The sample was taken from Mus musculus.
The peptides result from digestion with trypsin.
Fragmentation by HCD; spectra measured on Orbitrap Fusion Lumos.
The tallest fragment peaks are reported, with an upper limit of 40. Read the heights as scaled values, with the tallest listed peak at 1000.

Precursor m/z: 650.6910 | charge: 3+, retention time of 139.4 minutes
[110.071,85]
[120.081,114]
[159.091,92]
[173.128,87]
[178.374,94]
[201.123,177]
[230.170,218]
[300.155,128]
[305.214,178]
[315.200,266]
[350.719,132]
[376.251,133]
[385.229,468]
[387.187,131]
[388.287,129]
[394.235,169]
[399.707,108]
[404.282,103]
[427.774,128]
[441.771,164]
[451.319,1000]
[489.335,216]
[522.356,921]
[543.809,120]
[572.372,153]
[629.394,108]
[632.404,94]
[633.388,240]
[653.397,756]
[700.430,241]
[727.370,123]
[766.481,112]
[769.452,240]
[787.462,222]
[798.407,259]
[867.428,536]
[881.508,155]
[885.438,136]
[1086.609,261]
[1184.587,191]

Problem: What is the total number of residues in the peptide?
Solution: Residue count: 13.

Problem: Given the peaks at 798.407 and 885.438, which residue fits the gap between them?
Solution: A difference of 87.031 is observed; it matches serine (S), residue mass 87.032.

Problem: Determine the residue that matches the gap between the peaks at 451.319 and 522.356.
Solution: The interval measures 71.037 and matches alanine (A), residue mass 71.037.

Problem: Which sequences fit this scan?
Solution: [TMTpro]-AIT[Phospho]GASLADIMAK[TMTpro], 0.99

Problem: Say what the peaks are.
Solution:
451.319	y1
522.356	y2
653.397	y3
766.481	y4
881.508	y5
376.251	b1
489.335	b2
727.370	b4
798.407	b5
885.438	b6
1184.587	b9
572.372	b3-H3PO4
629.394	b4-H3PO4
700.430	b5-H3PO4
787.462	b6-H3PO4
867.428	b6-H2O
1086.609	b9-H3PO4
173.128	SL-CO internal
201.123	SL internal
300.155	LAD internal
387.187	SLAD internal
305.214	intact tag